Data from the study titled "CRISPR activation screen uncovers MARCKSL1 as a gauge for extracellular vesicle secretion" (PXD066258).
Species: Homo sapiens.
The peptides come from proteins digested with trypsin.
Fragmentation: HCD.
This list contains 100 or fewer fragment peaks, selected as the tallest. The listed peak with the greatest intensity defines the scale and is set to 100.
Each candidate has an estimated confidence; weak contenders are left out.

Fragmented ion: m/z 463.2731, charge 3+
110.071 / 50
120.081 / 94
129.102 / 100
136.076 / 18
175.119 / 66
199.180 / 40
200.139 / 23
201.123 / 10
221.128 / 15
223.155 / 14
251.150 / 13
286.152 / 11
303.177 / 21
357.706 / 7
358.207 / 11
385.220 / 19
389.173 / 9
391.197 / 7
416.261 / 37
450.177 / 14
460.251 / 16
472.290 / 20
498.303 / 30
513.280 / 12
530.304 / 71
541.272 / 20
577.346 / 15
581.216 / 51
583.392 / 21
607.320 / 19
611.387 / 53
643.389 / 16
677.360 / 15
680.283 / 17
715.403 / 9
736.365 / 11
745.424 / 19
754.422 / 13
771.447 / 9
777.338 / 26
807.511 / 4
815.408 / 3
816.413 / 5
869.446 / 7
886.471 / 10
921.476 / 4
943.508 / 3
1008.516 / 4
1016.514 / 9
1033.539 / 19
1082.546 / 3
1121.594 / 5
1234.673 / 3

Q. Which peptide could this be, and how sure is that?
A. LLKFDQLNIQR (0.99)

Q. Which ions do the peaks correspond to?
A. 120.081: imm. F, 175.119: y1, 199.180: a2, 286.152: y2-NH3, 303.177: y2, 391.197: int. KFD, 416.261: y3, 513.280: y4-NH3, 530.304: y4, 643.389: y5, 745.424: b6, 754.422: y6-NH3, 771.447: y6, 869.446: y7-NH3, 886.471: y7, 1016.514: y8-NH3, 1033.539: y8

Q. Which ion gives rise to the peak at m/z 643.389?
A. At m/z 643.389 the ion is y5, which denotes the last 5 residues (LNIQR), charge 1+.